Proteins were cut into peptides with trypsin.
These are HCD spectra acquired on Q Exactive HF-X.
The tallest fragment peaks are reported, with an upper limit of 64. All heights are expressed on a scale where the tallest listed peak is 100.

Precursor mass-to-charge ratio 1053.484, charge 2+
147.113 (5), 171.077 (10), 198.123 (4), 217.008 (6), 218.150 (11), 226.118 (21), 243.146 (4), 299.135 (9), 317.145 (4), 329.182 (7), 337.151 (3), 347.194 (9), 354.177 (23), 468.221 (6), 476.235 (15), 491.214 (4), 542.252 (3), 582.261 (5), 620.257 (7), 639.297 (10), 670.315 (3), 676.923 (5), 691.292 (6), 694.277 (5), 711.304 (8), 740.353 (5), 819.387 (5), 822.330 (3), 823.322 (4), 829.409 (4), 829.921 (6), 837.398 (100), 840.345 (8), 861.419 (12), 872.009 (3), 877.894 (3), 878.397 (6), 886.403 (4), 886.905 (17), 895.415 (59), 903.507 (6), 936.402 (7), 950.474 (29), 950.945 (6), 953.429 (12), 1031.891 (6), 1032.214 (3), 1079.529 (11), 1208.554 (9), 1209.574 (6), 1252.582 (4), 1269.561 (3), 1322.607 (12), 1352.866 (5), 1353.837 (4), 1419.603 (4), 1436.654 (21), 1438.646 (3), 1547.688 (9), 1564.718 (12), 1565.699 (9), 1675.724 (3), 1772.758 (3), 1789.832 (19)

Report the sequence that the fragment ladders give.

Given a precursor m/z of 1053.484 and a charge of 2+, the neutral mass equals 2104.953 Da.

y series, read from the C-terminus, starting from water plus a proton (19.018):
y1 147.113: +128.095 = K
y2 218.150: +71.037 = A
y3 347.194: +129.044 = E
y4 476.235: +129.041 = E
y5 639.297: +163.062 = Y
y6 740.353: +101.056 = T
y7 837.398: +97.045 = P
y8 950.474: +113.076 = L/I
y9 1079.529: +129.055 = E
y10 1208.554: +129.025 = E
y11 1322.607: +114.053 = N
y12 1436.654: +114.047 = N
y13 1564.718: +128.064 = Q
y15 1789.832: +225.114 = perhaps P + Q (order unknown)
From the end of the y ladder to the whole peptide (MH+): 316.13 = a gap that this step does not resolve

b ladder from the N-terminus, baseline proton = 1.007:
b 317.145: +316.138 = a gap that this step does not resolve
b 542.252: +225.107 = perhaps P + Q (order unknown)
b 670.315: +128.063 = Q
b 1269.561: +599.246 = a gap that this step does not resolve

Sequence with mass gaps: [316.138 Da][225.107 Da]QNNEELPTYEEAK. Leu and Ile weigh the same, so both are written L.

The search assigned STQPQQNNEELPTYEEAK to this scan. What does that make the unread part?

316.138 = STQ (calculated 316.138)
225.107 = PQ (calculated 225.111)
The whole peptide comes to 2104.955 Da, against 2104.953 measured.

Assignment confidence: 0.99
Interpreted peaks: y1 147.113, b2-H2O 171.077, internal QP-CO 198.123, y2 218.150, internal QP 226.118, b3-H2O 299.135, b3 317.145, y3-H2O 329.182, y3 347.194, internal QPQ 354.177, internal PQQN 468.221, y4 476.235, internal PTYE 491.214, b5 542.252, internal PQQNN 582.261, internal PTYEE 620.257, y5 639.297, b6 670.315, internal PTYEEA 691.292, internal PQQNNE 711.304, y6 740.353, y7-H2O 819.387, y7 837.398, y15-H2O++ 886.403, y15-NH3++ 886.905, y15++ 895.415, y8 950.474, y16-NH3++ 950.945, y9 1079.529, y10 1208.554, b11 1269.561, y11 1322.607, y12-NH3 1419.603, y12 1436.654, y13-NH3 1547.688, y13 1564.718, y14-NH3 1675.724, y15 1789.832